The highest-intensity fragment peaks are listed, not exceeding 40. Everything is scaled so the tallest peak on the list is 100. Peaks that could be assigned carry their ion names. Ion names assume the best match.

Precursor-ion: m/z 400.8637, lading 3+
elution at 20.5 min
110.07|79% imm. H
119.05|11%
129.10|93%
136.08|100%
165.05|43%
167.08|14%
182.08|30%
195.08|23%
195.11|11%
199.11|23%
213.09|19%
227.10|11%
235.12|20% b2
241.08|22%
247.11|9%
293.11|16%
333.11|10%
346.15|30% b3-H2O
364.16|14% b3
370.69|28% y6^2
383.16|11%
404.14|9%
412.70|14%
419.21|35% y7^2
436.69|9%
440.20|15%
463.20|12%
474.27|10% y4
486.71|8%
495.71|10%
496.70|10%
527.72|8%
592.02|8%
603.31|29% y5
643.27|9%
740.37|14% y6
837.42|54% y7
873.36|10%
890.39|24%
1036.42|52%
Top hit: HPEPHERDAL 0.99
Modified residues: none
Monoisotopic mass: 1199.5683 Da
Intensity explained: 33%
Source protein: Transmembrane protein 94 (TMEM94, Q12767)
Position in protein: 460-469
Protein's organism: Homo sapiens
Precursor neutral mass: 1199.569 Da

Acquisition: The sample under study is from Homo sapiens. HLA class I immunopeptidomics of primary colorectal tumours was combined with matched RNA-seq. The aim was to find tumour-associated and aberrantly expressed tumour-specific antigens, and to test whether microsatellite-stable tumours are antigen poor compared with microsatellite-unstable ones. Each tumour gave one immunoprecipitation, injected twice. Conditions of this sample: material: primary tumor tissue (rectum); clinical group: rectum adenocarcinoma; extract: HLA class I peptides (W6/32 immunoprecipitation). No protease step here; the peptides were measured undigested. Instrument used: Orbitrap Ascend.